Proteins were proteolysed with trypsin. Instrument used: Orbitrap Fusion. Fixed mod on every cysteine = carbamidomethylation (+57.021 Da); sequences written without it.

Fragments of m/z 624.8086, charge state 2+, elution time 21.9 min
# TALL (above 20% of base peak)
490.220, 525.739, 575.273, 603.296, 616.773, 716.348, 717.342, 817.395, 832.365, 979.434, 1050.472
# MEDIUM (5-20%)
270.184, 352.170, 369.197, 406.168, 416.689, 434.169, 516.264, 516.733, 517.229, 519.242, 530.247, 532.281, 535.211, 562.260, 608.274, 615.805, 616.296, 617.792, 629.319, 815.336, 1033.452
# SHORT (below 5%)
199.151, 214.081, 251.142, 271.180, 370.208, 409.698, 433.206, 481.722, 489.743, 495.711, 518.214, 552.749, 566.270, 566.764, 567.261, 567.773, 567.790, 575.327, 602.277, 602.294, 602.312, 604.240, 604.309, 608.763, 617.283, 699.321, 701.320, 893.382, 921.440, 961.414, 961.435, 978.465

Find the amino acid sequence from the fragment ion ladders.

Precursor (2+) at m/z 624.8086: neutral mass 1247.603 Da.

The y ladder begins at 19.018 (water plus a proton) and is read from the C-terminus:
y ion 369.197: +350.179 = a gap, left open
y ion 516.264: +147.067 = F
y ion 603.296: +87.032 = S
y ion 717.342: +114.046 = N
y ion 832.365: +115.023 = D
y ion 979.434: +147.069 = F
y ion 1050.472: +71.038 = A
How far from the last y ion to MH+? 198.14 = a mass that would fit V + V

b series, read from the N-terminus, beginning at a proton (1.007):
b ion 270.184: +269.177 = a gap that could be L/I + R
b ion 532.281: +262.097 = a gap that could be D + F, or M + M

These steps get as far as {198.14}AFDNSF{350.179}, leaving the gaps open.

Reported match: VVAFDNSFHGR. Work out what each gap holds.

- VV: calculated 198.137, observed 198.14
- HGR: calculated 350.181, observed 350.179
The whole peptide comes to 1247.605 Da, against 1247.603 measured.

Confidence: confident
Annotated peaks:
369.197 y3
516.264 y4
603.296 y5
717.342 y6
832.365 y7
416.689 y7 2+
979.434 y8
490.220 y8 2+
1050.472 y9
525.739 y9 2+
575.273 y10 2+
270.184 b3
532.281 b5
352.170 y3-NH3
699.321 y6-H2O
815.336 y7-NH3
961.435 y8-H2O
1033.452 y9-NH3
516.733 y9-H2O 2+
517.229 y9-NH3 2+
566.270 y10-H2O 2+
566.764 y10-NH3 2+
615.805 prec-H2O 2+
616.296 prec-NH3 2+
433.206 int VAFD
567.261 y10-NH3 2+ 13C